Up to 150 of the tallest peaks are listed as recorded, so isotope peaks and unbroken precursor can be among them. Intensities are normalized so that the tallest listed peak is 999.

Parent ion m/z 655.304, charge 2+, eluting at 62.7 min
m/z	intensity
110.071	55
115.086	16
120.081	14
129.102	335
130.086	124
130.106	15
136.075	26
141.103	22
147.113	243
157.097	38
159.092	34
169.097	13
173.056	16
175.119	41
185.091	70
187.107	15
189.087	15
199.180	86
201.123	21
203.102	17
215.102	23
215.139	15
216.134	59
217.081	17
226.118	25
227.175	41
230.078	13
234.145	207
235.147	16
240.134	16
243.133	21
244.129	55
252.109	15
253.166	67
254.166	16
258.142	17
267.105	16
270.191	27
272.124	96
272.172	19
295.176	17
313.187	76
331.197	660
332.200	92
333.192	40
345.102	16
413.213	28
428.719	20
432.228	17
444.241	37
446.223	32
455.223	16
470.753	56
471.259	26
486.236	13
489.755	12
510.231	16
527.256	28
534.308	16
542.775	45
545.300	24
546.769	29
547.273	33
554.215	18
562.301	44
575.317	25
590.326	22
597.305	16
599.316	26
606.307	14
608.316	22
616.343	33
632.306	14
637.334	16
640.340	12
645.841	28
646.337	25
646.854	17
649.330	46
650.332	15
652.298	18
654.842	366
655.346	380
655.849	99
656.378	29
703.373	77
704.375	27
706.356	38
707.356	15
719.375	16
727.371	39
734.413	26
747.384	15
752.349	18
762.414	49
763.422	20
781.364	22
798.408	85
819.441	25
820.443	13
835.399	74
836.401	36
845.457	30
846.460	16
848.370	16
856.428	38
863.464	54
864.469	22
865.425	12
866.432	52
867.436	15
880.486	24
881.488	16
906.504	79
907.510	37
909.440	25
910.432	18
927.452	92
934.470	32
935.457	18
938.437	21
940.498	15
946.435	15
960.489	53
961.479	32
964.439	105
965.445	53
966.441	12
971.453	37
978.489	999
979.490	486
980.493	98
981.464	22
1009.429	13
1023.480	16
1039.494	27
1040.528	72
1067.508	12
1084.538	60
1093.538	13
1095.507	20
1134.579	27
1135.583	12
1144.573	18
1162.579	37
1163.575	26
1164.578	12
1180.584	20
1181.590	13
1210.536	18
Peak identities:
175.119: y1 +R
432.228: y3 +QE
545.300: y4 +L
616.343: y5 +A
703.373: y6 +S
866.432: y7 +Y
981.464: y8 +D
1095.507: y9 +N
1210.536: y10 +D
215.102: b2 +VD
599.316: y5-17
964.439: y8-17
187.107: a2
136.075: immonium Y
704.375: y6 13C
867.436: y7 13C
965.445: y8-17 13C
966.441: y8-17 13C2
Peptide candidates:
1) VDNDYSALQER, probability 90%
Modified residues: none; Cleavages seen: 9 of 10; Source protein: Unconventional prefoldin RPB5 interactor (Uri1, Q3TLD5); Species: Mus musculus; Neutral mass: 1308.593 Da
Likely interfering peptide: IILDHEKEWK, charge 2, m/z 655.86; its peaks: y1 147.113, b2 227.175, y2 333.192, y4 590.326, y5 719.375, y6 856.428, y7 971.453, y8 1084.538

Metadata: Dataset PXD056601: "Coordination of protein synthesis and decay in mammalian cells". Taxon: Mus musculus. Peptides were generated by digestion with trypsin. Note that the data were acquired on Orbitrap Exploris 480 with HCD fragmentation.